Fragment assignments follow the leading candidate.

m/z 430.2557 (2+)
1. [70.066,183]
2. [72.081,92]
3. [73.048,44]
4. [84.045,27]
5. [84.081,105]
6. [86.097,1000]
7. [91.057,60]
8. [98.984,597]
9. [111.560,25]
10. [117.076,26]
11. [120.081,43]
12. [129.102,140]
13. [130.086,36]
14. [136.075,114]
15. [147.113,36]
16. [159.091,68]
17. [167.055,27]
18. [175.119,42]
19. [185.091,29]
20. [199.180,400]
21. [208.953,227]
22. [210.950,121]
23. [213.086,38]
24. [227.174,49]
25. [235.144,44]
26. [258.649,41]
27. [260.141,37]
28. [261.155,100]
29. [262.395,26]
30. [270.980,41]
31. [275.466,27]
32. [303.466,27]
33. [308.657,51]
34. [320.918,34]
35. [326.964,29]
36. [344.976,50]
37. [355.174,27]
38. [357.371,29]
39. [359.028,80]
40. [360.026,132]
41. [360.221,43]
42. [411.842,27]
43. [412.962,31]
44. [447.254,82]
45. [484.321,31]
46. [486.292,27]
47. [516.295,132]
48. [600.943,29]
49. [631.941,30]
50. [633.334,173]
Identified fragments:
ion	m/z
imm. V	72.081
imm. K-NH3	84.081
imm. L/I	86.097
y(1)-H2O	129.102
y(1)-NH3	130.086
y(1)	147.113
imm. W	159.091
a(2)	199.180
b(2)	227.174
y(2)	261.155
y(5)-NH3^2+	308.657
y(3)	360.221
y(4)	447.254
y(5)	633.334
Match: LIWSVNK 99%
PTMs: none
Molecular formula: C41H66N10O10
Calculated mass: 858.4963 Da
Error: +0.6 ppm
From protein: CDP-glycerol:polyglycerol phosphate glycero-phosphotransferase (Poly(Glycerol phosphate) polymerase) (BATR1942_15755, A0ABN3ZEA7)
Measured neutral mass: 858.497 Da

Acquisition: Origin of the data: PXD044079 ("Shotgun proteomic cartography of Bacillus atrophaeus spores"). organism=Bacillus atrophaeus ATCC 9372. Sample conditions: strain: ATCC 9372; material: spores; extract: SDS-PAGE single band, trypsin digest. The digesting enzyme was trypsin. Data acquired on Q Exactive HF.